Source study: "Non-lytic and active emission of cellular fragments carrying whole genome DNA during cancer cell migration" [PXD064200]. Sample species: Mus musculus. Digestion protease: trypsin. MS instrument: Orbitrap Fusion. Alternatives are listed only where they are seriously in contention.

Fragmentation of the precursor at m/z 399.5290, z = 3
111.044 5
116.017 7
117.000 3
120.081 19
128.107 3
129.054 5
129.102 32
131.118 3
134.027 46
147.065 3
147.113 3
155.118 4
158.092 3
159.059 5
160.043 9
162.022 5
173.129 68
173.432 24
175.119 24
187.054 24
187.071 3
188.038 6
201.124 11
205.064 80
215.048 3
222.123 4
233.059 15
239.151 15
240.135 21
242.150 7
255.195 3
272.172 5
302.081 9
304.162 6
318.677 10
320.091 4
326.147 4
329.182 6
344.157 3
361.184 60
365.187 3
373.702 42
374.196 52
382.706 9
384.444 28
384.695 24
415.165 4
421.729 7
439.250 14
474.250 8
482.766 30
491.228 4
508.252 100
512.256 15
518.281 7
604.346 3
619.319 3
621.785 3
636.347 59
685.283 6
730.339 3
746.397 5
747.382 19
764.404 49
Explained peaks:
| m/z | ion |
|---|---|
| 175.12 | y1 +R |
| 304.16 | y2 +E |
| 361.18 | y3 +G |
| 508.25 | y4 +F |
| 636.35 | y5 +K |
| 318.68 | y5++ |
| 764.40 | y6 +Q |
| 382.71 | y6++ |
| 439.25 | y7++ +I |
| 482.77 | y8++ +S |
| 518.28 | y9++ +A |
| 233.06 | b2 +C(+58.01)A |
| 320.09 | b3 +S |
| 158.09 | y1-NH3 |
| 344.16 | y3-NH3 |
| 491.23 | y4-NH3 |
| 619.32 | y5-NH3 |
| 746.40 | y6-H2O |
| 747.38 | y6-NH3 |
| 373.70 | y6-H2O++ |
| 374.20 | y6-NH3++ |
| 474.25 | y8-NH3++ |
| 215.05 | b2-H2O |
| 302.08 | b3-H2O |
| 415.17 | b4-H2O |
| 134.03 | a1 |
| 205.06 | a2 |
| 173.13 | int(SI-CO) |
| 187.07 | int(GE) |
| 201.12 | int(SI) |
| 242.15 | int(IQ) |
| 329.18 | int(SIQ) |
| 120.08 | immonium F |
Peptide: C(+58.01)ASIQKFGER (prob. 50%); or C(+58.01)ASLQKFGER (prob. 50%)
These differ only by I and L, which have the same mass.